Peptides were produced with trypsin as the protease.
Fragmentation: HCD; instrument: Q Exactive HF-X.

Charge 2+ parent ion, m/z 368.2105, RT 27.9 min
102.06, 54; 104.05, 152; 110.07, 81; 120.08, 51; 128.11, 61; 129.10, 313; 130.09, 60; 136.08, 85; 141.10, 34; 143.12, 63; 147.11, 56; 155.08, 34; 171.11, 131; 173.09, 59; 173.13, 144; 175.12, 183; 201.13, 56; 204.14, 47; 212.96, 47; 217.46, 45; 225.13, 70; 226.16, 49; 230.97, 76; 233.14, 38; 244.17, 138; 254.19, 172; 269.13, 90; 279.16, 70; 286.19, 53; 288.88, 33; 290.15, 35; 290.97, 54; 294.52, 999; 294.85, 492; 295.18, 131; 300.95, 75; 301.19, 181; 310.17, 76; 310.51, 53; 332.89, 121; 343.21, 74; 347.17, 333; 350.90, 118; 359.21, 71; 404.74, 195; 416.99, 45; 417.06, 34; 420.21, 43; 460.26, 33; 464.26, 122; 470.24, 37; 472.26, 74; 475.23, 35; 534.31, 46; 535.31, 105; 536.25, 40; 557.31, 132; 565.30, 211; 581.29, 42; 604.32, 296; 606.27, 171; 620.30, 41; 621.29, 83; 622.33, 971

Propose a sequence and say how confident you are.
* LGTYGPK (99%)

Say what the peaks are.
129.10 -> y1-H2O, 130.09 -> y1-NH3, 136.08 -> imm(Y), 143.12 -> a2, 147.11 -> y1, 171.11 -> b2, 226.16 -> y2-H2O, 244.17 -> y2, 301.19 -> y3, 359.21 -> parent-H2O^2, 464.26 -> y4, 565.30 -> y5, 604.32 -> y6-H2O, 622.33 -> y6